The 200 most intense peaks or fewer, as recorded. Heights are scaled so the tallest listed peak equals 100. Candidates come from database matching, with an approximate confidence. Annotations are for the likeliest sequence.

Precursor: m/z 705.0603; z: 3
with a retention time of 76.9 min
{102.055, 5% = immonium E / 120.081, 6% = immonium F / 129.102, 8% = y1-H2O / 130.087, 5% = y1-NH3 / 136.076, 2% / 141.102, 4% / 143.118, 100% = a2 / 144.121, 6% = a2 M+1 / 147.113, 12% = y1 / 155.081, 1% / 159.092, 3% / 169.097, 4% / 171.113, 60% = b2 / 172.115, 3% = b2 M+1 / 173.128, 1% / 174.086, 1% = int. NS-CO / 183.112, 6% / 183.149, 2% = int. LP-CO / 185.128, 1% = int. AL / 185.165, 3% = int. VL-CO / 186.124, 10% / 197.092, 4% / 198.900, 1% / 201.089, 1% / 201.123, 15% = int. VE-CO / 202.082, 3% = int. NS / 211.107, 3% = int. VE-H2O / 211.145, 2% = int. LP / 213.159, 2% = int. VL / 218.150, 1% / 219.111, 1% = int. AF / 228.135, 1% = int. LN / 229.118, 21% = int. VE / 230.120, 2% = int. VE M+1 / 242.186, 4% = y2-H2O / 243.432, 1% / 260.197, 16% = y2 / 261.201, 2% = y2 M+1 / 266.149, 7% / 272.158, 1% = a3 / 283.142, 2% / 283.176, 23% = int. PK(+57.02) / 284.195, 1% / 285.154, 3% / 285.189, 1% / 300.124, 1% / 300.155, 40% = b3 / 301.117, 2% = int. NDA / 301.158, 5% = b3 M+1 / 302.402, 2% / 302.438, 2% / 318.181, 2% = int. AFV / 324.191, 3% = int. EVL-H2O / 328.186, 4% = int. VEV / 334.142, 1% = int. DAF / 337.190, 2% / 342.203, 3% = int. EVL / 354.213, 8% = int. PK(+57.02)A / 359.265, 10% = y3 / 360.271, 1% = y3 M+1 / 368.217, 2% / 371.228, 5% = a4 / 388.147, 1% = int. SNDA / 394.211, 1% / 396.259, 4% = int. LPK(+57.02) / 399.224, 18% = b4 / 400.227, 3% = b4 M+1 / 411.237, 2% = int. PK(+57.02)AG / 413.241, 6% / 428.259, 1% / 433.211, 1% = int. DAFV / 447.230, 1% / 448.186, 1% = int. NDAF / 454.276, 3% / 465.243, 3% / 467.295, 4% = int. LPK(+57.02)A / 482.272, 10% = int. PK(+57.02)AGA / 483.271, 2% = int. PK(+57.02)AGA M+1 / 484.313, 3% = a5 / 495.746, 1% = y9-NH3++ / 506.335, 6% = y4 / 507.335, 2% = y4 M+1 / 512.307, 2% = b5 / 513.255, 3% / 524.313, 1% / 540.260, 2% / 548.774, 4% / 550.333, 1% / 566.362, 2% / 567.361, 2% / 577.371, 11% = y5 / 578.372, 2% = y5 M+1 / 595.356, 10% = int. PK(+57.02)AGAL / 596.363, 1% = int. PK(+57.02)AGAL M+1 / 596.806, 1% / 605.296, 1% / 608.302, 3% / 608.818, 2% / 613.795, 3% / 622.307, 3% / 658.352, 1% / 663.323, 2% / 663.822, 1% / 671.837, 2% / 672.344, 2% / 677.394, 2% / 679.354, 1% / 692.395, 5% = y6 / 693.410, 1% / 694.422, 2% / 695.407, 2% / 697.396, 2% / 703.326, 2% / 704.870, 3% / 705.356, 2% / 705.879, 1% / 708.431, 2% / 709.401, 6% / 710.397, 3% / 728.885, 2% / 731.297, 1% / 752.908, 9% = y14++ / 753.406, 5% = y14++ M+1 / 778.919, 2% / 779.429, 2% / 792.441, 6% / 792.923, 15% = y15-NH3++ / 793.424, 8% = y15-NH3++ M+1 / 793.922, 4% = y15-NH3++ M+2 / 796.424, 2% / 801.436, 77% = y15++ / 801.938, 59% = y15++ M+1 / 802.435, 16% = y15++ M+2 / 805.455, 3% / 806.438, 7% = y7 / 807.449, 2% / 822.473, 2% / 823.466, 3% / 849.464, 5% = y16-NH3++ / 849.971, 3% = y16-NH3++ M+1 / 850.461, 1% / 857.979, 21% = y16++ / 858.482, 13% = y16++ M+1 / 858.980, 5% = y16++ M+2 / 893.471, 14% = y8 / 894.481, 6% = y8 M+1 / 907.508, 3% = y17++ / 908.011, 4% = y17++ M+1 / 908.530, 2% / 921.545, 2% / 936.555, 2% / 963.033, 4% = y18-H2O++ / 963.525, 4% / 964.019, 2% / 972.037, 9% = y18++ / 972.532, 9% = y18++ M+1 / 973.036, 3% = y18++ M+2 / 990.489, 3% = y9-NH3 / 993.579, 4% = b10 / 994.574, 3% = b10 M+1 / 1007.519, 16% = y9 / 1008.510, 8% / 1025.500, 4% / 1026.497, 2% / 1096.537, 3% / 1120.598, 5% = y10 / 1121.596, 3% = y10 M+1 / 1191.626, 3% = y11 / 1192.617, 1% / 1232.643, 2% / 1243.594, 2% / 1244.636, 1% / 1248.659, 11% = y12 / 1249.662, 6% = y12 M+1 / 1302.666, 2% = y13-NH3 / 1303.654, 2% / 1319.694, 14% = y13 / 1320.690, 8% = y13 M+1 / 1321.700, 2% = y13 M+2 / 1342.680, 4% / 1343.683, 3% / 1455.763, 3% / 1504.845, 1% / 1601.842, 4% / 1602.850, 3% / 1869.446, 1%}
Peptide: AVEVLPK(+57.02)AGALNSNDAFVLK (prob. 90%)
Modified residues: carbamidomethylation on K7; Monoisotopic mass: 2112.1579 Da; Backbone bonds with an ion: 18 of 19; From protein: Gelsolin (GSN, P06396); Location: 578-597; Taxon: Homo sapiens; Measured neutral mass: 2112.159 Da; Order taken from the database: A1-V2

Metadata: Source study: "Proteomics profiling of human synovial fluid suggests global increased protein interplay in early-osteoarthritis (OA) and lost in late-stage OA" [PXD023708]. The sample was sourced from Homo sapiens. Recorded for this sample: material: synovial fluid; clinical group: knee osteoarthritis. Proteolytic enzyme: trypsin. Fragmentation by HCD; spectra measured on Q Exactive HF-X.